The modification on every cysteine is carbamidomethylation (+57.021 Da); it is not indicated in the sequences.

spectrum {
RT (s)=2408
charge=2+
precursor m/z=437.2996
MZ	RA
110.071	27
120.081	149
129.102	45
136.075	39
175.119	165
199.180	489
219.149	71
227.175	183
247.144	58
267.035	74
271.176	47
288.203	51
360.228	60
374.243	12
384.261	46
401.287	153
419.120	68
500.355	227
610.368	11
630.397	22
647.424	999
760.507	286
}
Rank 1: ILFVLLR
Certainty: about even
Close rivals: LLFVLIR [about even]
The I/L forms fit the peaks equally well.
Precursor neutral mass: 872.585 Da
Annotation (first sequence):
120.081: Imm-F
175.119: y1
199.180: a2
219.149: FV-CO internal
227.175: b2
247.144: FV internal
271.176: y2-NH3
288.203: y2
360.228: LFV internal
374.243: b3
384.261: y3-NH3
401.287: y3
500.355: y4
630.397: y5-NH3
647.424: y5
760.507: y6

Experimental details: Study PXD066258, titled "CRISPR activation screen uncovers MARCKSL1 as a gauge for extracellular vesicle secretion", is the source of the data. Organism: Homo sapiens. Protein cleavage by trypsin. Precursor fragmentation: HCD.